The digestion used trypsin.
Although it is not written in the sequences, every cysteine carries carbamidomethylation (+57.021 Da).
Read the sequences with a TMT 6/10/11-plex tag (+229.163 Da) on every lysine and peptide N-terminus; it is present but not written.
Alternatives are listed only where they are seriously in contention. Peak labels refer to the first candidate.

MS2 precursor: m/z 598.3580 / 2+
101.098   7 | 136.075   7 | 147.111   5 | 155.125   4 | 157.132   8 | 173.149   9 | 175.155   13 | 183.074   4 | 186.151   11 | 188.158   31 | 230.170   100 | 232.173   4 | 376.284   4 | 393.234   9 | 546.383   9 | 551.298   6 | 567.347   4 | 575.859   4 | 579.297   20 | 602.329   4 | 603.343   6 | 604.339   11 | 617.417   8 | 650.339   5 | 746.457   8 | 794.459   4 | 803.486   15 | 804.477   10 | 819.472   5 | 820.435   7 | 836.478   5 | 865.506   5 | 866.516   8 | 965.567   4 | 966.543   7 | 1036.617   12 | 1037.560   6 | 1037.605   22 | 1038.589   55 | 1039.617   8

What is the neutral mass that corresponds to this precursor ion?
That works out to 1194.701 Da: (m/z − 1.00728) × 2.

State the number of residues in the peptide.
Length: 7 residues.

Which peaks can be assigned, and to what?
546.383  y3
617.417  y4
746.457  y5
803.486  y6
393.234  b1
579.297  b3
650.339  b4
820.435  b6
551.298  a3
136.075  immonium Y
230.170  tag ion

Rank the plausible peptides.
YGEAGLK (0.99)

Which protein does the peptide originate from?
Uncharacterized protein (HaLaN_29999, A0A6A0AFH3, Haematococcus lacustris), residues 116 to 122 (not unique: other genes encoding it, 2).